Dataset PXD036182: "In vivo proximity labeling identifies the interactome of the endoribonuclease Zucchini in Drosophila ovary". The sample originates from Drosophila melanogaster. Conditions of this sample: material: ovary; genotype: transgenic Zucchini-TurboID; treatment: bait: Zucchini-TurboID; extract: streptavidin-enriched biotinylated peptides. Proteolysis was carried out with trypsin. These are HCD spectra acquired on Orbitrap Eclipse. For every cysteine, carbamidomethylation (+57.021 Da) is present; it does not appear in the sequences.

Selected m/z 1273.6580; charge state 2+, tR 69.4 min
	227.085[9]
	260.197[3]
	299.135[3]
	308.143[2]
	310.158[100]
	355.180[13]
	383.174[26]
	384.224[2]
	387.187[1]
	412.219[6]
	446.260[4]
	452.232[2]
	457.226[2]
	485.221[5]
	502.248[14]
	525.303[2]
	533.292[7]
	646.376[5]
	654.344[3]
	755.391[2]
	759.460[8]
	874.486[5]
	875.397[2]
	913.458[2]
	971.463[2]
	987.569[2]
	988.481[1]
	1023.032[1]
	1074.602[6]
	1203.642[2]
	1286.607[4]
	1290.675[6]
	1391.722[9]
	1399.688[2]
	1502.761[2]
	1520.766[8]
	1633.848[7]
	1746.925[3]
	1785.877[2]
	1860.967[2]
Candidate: FK(+226.08)PSNLLETSESLDLLSGEIK
Reliability: 0.90
Mods: biotinylation on K2
Molecular formula: C113H184N26O38S
Mass error: +1.1 ppm
Backbone bonds with an ion: 16 of 20
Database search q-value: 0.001
Protein: LD30122p (Vap33, Q9W4N8)
Protein positions: 181-201
Organism: Drosophila melanogaster
Precursor neutral mass: 2545.301 Da
Residues whose order the peaks leave open: F1-K2, P3-S4, G18-E19, I20-K21
Interpreted peaks: y2 = 260.197 | int. PSN = 299.135 | int. LSGE = 387.187 | int. PSNL = 412.219 | y4 = 446.260 | b2-NH3 = 485.221 | b2 = 502.248 | int. PSNLL = 525.303 | y5 = 533.292 | y6 = 646.376 | int. PSNLLE = 654.344 | y7 = 759.460 | y8 = 874.486 | b6 = 913.458 | y9 = 987.569 | y19++ = 1023.032 | y10 = 1074.602 | y11 = 1203.642 | y12 = 1290.675 | y13 = 1391.722 | y14-H2O = 1502.761 | y14 = 1520.766 | y15 = 1633.848 | y16 = 1746.925 | y17 = 1860.967